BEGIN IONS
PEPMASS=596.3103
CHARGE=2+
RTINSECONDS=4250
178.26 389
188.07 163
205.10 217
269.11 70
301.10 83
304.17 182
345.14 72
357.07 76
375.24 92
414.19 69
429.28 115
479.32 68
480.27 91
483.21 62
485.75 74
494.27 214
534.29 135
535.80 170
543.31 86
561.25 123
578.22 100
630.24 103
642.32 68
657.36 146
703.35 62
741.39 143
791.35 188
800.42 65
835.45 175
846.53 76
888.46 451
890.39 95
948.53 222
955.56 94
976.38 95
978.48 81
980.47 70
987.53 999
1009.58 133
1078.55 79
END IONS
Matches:
  NEIERVFVW (near certain, 99%)
Formula: C56H82N14O15
Mass error: -2.0 ppm
Source protein: Protein phosphatase EYA2 (EYA2, O00167)
Species: Homo sapiens
Precursor neutral mass: 1190.606 Da
Order taken from the database: N1-E2, E4-R5
Peak labels: b8 = 987.53 | b7 = 888.46 | y7 = 948.53 | y1 = 205.10 | b8 2+ = 494.27 | y2 = 304.17 | y6 = 835.45 | b6 = 741.39 | b8-NH3 2+ = 485.75 | b5 = 642.32

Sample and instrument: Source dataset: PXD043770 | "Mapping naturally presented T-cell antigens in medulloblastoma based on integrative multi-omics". Derived from Homo sapiens. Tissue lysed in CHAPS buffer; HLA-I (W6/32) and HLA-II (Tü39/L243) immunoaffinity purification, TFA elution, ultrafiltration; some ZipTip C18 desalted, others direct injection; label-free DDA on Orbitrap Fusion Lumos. Conditions of this sample: material: brain tumor tissue; clinical group: medulloblastoma; extract: HLA class I immunoprecipitation (W6/32). Note that the peptides were measured with no protease digestion. Fragmentation by CID; spectra measured on Orbitrap Fusion Lumos.